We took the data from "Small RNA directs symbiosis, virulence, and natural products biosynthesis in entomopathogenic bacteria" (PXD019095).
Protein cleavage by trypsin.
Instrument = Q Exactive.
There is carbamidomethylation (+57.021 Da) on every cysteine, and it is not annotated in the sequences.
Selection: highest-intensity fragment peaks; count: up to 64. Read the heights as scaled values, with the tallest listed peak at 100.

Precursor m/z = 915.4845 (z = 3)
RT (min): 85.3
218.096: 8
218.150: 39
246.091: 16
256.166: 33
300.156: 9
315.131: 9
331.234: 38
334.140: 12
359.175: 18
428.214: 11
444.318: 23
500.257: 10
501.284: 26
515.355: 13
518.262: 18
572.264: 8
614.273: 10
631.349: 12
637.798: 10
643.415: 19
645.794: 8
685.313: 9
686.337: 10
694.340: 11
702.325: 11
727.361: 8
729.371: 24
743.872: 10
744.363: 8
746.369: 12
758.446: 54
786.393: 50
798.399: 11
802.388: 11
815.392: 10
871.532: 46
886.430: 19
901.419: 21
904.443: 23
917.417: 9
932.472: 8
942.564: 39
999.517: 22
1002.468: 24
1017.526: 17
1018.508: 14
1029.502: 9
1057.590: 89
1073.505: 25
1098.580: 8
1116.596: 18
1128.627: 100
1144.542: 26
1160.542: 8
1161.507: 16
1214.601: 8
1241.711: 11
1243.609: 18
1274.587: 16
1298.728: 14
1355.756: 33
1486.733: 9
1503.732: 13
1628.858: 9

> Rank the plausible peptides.
AIAFDLDGTLVDSAGGLADALDQALLAK (99%)

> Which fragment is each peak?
{"y2": 218.150, "b3": 256.166, "int LAD": 300.156, "int DQA": 315.131, "y3": 331.234, "int AFD": 334.140, "int ALDQ": 428.214, "y4": 444.318, "y5": 515.355, "b5": 518.262, "b6": 631.349, "y6": 643.415, "b7": 746.369, "y7": 758.446, "y8": 871.532, "b9-H2O": 886.430, "b9": 904.443, "y9": 942.564, "b10-H2O": 999.517, "b10": 1017.526, "y10": 1057.590, "b11-H2O": 1098.580, "b11": 1116.596, "y11": 1128.627, "y12": 1241.711, "y13": 1298.728, "y14": 1355.756, "b16": 1503.732, "y17": 1628.858}
Probable co-eluting peptide: NMITGAAQM(+15.99)DGAILVVAATDGPMPQTR [z=3] - b2 246.091, b3 359.175, y4 501.284, y6 729.371, y7 786.393, y8 901.419, y9 1002.468, y10 1073.505, y11 1144.542, y12 1243.609